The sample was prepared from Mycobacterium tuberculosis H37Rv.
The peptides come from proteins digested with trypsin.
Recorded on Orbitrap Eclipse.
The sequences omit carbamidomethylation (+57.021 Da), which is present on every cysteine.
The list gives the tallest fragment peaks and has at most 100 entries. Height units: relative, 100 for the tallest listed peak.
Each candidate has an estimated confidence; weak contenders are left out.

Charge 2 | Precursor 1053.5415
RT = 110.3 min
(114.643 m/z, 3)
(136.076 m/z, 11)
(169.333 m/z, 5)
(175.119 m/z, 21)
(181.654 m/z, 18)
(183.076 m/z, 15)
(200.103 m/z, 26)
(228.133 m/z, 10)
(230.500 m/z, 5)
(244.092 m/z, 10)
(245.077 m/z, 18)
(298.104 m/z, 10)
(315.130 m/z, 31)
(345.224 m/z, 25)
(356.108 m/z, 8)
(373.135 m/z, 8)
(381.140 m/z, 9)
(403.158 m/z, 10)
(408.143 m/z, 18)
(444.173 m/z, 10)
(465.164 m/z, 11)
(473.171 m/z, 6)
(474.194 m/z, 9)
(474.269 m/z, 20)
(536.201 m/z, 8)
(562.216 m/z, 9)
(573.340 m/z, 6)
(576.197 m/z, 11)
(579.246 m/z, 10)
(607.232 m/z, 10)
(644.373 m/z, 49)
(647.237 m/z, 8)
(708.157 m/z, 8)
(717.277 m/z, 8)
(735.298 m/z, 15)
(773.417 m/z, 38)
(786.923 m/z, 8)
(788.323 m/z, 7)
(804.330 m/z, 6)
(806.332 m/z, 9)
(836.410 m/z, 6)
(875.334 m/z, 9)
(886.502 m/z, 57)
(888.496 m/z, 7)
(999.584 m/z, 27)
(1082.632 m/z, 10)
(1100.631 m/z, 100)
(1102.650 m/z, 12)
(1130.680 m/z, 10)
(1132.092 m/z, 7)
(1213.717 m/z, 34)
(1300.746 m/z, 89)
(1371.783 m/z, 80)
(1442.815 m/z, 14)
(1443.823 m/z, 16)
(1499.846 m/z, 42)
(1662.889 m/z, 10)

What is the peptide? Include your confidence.
AQDEYGAASITILEGLEAVR
Confidence: 0.99
Also possible: none

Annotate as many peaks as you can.
175.119 (y1), 345.224 (y3), 474.269 (y4), 644.373 (y6), 773.417 (y7), 886.502 (y8), 999.584 (y9), 1100.631 (y10), 1213.717 (y11), 1300.746 (y12), 1371.783 (y13), 1442.815 (y14), 1499.846 (y15), 200.103 (b2), 315.130 (b3), 444.173 (b4), 607.232 (b5), 735.298 (b7), 806.332 (b8), 183.076 (b2-NH3), 298.104 (b3-NH3), 647.237 (b6-NH3), 717.277 (b7-H2O), 788.323 (b8-H2O), 244.092 (internal QD), 245.077 (internal DE), 373.135 (internal QDE), 408.143 (internal DEY), 465.164 (internal DEYG), 536.201 (internal QDEY), 136.076 (imm Y), 1443.823 (y14 isotope)

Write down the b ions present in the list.
b2, b3, b4, b5, b7 and b8.

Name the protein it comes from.
DNA gyrase subunit B (gyrB, P9WG45), residues 8 to 27.

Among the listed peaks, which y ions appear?
y1, y3, y4, y6, y7, y8, y9, y10, y11, y12, y13, y14 and y15.

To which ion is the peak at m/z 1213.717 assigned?
That's y11 at m/z 1213.717, in other words the last 11 residues (ITILEGLEAVR), charge 1+.